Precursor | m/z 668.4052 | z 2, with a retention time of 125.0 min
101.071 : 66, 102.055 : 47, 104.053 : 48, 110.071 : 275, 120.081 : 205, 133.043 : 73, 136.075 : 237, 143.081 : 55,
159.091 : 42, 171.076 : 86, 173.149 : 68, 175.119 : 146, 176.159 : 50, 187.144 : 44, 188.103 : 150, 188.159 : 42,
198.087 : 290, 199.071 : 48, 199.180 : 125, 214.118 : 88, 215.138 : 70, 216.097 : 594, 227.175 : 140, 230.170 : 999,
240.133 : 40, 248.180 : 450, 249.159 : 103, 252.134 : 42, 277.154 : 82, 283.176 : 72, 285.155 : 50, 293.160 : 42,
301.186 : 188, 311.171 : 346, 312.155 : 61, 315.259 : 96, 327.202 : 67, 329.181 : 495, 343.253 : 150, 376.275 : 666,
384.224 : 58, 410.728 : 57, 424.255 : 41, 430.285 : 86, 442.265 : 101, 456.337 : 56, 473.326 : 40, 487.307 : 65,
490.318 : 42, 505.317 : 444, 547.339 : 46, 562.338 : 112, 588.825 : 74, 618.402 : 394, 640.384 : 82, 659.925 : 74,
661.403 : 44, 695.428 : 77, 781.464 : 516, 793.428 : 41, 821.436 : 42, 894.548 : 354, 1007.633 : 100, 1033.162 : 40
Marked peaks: {"376.275": "y1 +K(+229.16)", "505.317": "y2 +E", "618.402": "y3 +L", "781.464": "y4 +Y", "894.548": "y5 +I", "1007.633": "y6 +I", "216.097": "b2 +NT", "329.181": "b3 +L", "442.265": "b4 +I", "487.307": "y2-H2O", "198.087": "b2-H2O", "199.071": "b2-NH3", "311.171": "b3-H2O", "312.155": "b3-NH3", "424.255": "b4-H2O", "188.103": "a2", "301.186": "a3", "187.144": "int. TL-CO", "199.180": "int. LI-CO", "215.138": "int. TL", "227.175": "int. LI", "249.159": "int. IY-CO", "277.154": "int. IY", "102.055": "immonium E", "136.075": "immonium Y", "230.170": "intact tag"}
Best match: NTLIIYLEK(+229.16) 99%
Modified residues: a TMT 6/10/11-plex tag on K9 | Formula: C60[13C]4H107N12[15N]O17 | Calculated monoisotopic mass: 1334.8012 Da | Precursor error: -4.0 ppm | Cleavages seen: 7 of 8 | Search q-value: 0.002 | Protein's organism: Mus musculus | Observed mass: 1334.796 Da

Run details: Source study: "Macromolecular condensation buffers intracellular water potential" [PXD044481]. The biological source of the sample is Mus musculus. The sample: material: primary lung fibroblasts; tmt channels: control, hypoosmotic, hyperosmotic, low temperature, high temperature (duplicates) mixed in one run. For digestion, trypsin was used. Mass spectrometer Q Exactive, fragmentation HCD.